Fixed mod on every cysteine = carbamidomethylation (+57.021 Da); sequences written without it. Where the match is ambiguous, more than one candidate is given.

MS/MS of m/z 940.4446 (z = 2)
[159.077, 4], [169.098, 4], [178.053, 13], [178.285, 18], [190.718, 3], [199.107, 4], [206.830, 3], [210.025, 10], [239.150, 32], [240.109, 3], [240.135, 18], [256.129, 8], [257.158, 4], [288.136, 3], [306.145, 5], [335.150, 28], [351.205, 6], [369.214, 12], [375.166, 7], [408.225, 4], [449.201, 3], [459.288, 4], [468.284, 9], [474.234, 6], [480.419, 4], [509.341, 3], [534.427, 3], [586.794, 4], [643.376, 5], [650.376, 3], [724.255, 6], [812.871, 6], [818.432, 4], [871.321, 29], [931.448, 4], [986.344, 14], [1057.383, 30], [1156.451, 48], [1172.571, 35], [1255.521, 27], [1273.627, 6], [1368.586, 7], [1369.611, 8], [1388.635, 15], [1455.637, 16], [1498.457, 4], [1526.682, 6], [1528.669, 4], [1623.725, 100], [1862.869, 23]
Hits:
1. QKPASLVVADFGCGDCR (0.99)
Mass error: +1.6 ppm
Intensity explained: 64%
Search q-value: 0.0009
Species: Mus musculus
Precursor neutral mass: 1878.875 Da
Order taken from the database: Q1-K2, S5-L6, G12-D15, C16-R17
Matched peaks: y2 +CR (335.150); y6 (724.255); y7 +F (871.321); y8 +D (986.344); y9 +A (1057.383); y10 +V (1156.451); y11 +V (1255.521); y13 +SL (1455.637); y14 +A (1526.682); y15 +P (1623.725); b2 +QK (257.158); b2-H2O (239.150); b2-NH3 (240.135); b4-NH3 (408.225); precursor-H2O^2 (931.448); int AS (159.077); int PA (169.098); int PAS (256.129); int PASL (369.214); int PASLV (468.284)

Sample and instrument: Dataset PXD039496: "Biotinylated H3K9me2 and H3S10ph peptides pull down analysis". Sample species: Mus musculus. Experimental condition: strain: EGFP-SSC cell line; material: spermatogonial stem cell lysate; treatment: H3S10ph peptide bait; time: 48 h differentiation co-culture; extract: biotin-streptavidin peptide pull-down, on-bead digest. The proteins were cleaved with trypsin. The spectra were recorded on Orbitrap Fusion Lumos. Fragment peaks have been charge-reduced to 1+ wherever their charge could be determined.